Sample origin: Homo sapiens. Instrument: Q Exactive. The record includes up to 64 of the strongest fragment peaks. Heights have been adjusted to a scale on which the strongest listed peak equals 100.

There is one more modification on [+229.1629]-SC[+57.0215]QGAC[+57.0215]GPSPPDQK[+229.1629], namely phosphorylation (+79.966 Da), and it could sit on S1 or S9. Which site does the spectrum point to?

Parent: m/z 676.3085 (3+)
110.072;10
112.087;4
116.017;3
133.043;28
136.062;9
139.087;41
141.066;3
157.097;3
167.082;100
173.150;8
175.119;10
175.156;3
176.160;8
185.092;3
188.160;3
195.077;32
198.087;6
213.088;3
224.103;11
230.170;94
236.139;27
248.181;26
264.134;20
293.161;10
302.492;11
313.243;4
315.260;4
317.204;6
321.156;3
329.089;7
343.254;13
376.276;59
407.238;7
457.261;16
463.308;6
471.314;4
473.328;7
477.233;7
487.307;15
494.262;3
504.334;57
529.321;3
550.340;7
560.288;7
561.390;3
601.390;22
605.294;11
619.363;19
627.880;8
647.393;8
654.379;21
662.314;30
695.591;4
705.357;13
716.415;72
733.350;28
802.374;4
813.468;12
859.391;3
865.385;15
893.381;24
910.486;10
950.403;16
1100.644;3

Fits S9, not S1: b(4)+ at 662.314, b(5)+ at 733.350 and b(6)+ at 893.381. The peptide is [+229.1629]-SC[+57.0215]QGAC[+57.0215]GPS[+79.9663]PPDQK[+229.1629]; the site is S9.

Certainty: very high, 99%
Fragment annotation: 230.170 intact tag, 716.415 y(4)+, 376.276 y(1)+, 504.334 y(2)+, 662.314 b(4)+, 733.350 b(5)+, 133.043 imm(C(cam)), 893.381 b(6)+, 619.363 y(3)+, 950.403 b(7)+, 487.307 y(2)-NH3+, 865.385 a(6)+, 705.357 a(5)+, 813.468 y(5)+, 605.294 b(3)+, 477.233 b(2)+, 407.238 y(5)++, 317.204 b(1)+